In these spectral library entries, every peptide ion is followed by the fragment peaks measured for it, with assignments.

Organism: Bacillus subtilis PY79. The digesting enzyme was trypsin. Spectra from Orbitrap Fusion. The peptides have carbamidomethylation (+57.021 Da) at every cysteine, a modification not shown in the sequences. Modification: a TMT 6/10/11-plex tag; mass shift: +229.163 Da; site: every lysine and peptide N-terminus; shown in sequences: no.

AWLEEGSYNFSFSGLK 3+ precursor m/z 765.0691
101.071/0.04
102.055/0.03 (immonium E)
110.071/0.10
120.081/0.16 (immonium F)
136.076/0.25 (immonium Y)
175.119/0.03
176.160/0.04
178.237/0.04
188.160/0.04
199.181/0.04
207.113/0.03
227.176/0.03
230.171/0.38 (whole tag)
248.181/0.14
256.145/0.03
259.267/1.00
301.208/0.04 (b1)
315.260/0.03
317.176/0.04
334.141/0.03
353.183/0.06
376.277/0.31 (y1)
393.236/0.03
487.288/0.05 (b2)
489.362/0.07 (y2)
534.347/0.03
546.383/0.09 (y3)
547.344/0.03
559.331/0.07
564.354/0.03
581.295/0.03
600.373/0.10 (b3)
602.888/0.03
614.787/0.03
633.416/0.16 (y4)
677.441/0.03
701.423/0.05 (a4)
710.409/0.03
712.849/0.04
729.417/0.15 (b4)
733.536/0.05
744.957/0.09
780.485/0.06 (y5)
794.491/0.03
811.538/0.03
846.620/0.03
858.459/0.06 (b5)
867.518/0.08 (y6)
915.484/0.07 (b6)
919.462/0.04
974.515/0.03 (a7)
975.605/0.03
984.502/0.14 (b7-H2O)
1002.515/0.13 (b7)
1011.629/0.05
1103.729/0.03
1112.632/0.03
1165.581/0.05 (b8)
1204.784/0.03
1257.778/0.05
1279.615/0.07 (b9)
1329.773/0.11
1390.846/0.05
1487.906/0.39
Assignment confidence: high, 99%

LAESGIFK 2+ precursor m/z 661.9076
110.071/0.01
120.081/0.03 (immonium F)
136.076/0.01
175.119/0.04
176.160/0.05
188.160/0.04
218.150/0.01
230.171/0.32 (whole tag)
248.181/0.03
259.265/1.00
273.213/0.07
288.204/0.04
301.208/0.15
315.260/0.02 (a1)
316.219/0.01
317.176/0.01
343.255/0.01 (b1)
344.214/0.04
376.277/0.12 (y1)
386.298/0.03 (a2)
414.293/0.09 (b2)
443.282/0.01
457.299/0.01
471.314/0.01
487.346/0.01
500.305/0.03
515.340/0.03 (a3)
523.346/0.07 (y2)
529.352/0.01
558.346/0.01
571.321/0.01
572.363/0.02
585.394/0.02
613.389/0.04
636.430/0.14 (y3)
639.896/0.01
652.903/0.01 (prec-H2O++)
687.390/0.25 (b5)
705.416/0.02
726.473/0.02
751.458/0.02
752.399/0.01
800.474/0.08 (b6)
808.478/0.06
864.484/0.02
871.498/0.01
909.527/0.08 (y6)
913.045/0.01
919.546/0.02 (a7)
947.542/0.06 (b7)
954.584/0.02
965.556/0.02
981.483/0.01
1022.610/0.06
1029.628/0.03
1093.646/0.04
1146.674/0.02
1147.663/0.03
1164.679/0.35
1166.592/0.02
1826.077/0.04
Assignment confidence: fairly high, 95%

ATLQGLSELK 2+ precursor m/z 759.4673
110.071/0.03
120.081/0.01
136.076/0.01
159.092/0.02
159.133/0.01
176.160/0.04
188.160/0.04
230.171/0.31 (whole tag)
248.181/0.11
259.267/1.00
273.213/0.08 (a1)
299.172/0.01 (internal LQG)
301.208/0.12 (b1)
315.261/0.02
358.230/0.03
374.261/0.04 (a2)
376.277/0.14 (y1)
384.245/0.02 (b2-H2O)
402.256/0.16 (b2)
435.293/0.01
471.314/0.01
475.346/0.01
487.346/0.05 (a3)
489.361/0.10 (y2)
497.330/0.02 (b3-H2O)
515.341/0.10 (b3)
532.368/0.03
615.405/0.04 (a4)
618.404/0.04 (y3)
624.370/0.01
643.400/0.13 (b4)
700.421/0.13 (b5)
705.437/0.10 (y4)
717.411/0.01
785.510/0.05 (a6)
813.506/0.07 (b6)
818.521/0.03 (y5)
872.543/0.02 (a7)
875.542/0.14 (y6)
882.528/0.01 (b7-H2O)
885.631/0.01
900.537/0.06 (b7)
985.583/0.01 (y7-H2O)
986.574/0.04 (y7-NH3)
1001.584/0.03 (a8)
1003.601/0.06 (y7)
1011.570/0.03 (b8-H2O)
1029.580/0.08 (b8)
1116.685/0.04 (y8)
1142.664/0.04 (b9)
1160.676/0.01
1217.732/0.05 (y9)
1288.771/0.04
1341.798/0.01
1342.788/0.03
1359.801/0.22
1499.925/0.04
Assignment confidence: high, 99%

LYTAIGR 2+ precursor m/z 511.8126
110.072/0.20
112.087/0.03 (immonium R-NH3)
115.087/0.03
120.081/0.03
136.076/0.07 (immonium Y)
143.118/0.13
156.077/0.05
158.093/0.07 (y1-NH3)
169.134/0.04
175.119/0.22 (y1)
176.160/0.04
188.160/0.05
197.129/0.03
215.114/0.06 (y2-NH3)
230.171/0.42 (whole tag)
232.141/0.03 (y2)
235.120/0.03
237.124/0.04
248.181/0.15
256.203/0.06
257.268/0.55
259.263/0.62
259.275/0.54
265.119/0.03
313.260/0.03
315.260/0.10 (a1)
318.146/0.04
328.199/0.04 (y3-NH3)
343.255/0.16 (b1)
376.277/0.21
416.263/0.03 (y4)
457.298/0.13
475.345/0.04
489.802/0.03
506.319/0.09 (b2)
517.312/0.09 (y5)
523.346/0.03
557.315/0.06
563.340/0.03
572.391/0.03
574.410/0.03
589.356/0.06 (b3-H2O)
607.367/0.21 (b3)
634.377/0.05
650.409/0.07 (a4)
654.416/0.03
660.394/0.06 (b4-H2O)
662.371/0.04 (y6-H2O)
678.404/0.34 (b4)
680.375/0.19 (y6)
682.410/0.03
683.414/0.06
712.437/0.04
713.440/0.10
738.437/0.03
739.441/0.08
791.488/0.08 (b5)
793.459/0.11
820.465/0.04
847.472/0.10
864.491/0.67
1004.612/0.04
1022.622/1.00 (prec)
1383.769/0.04
Assignment confidence: high, 99%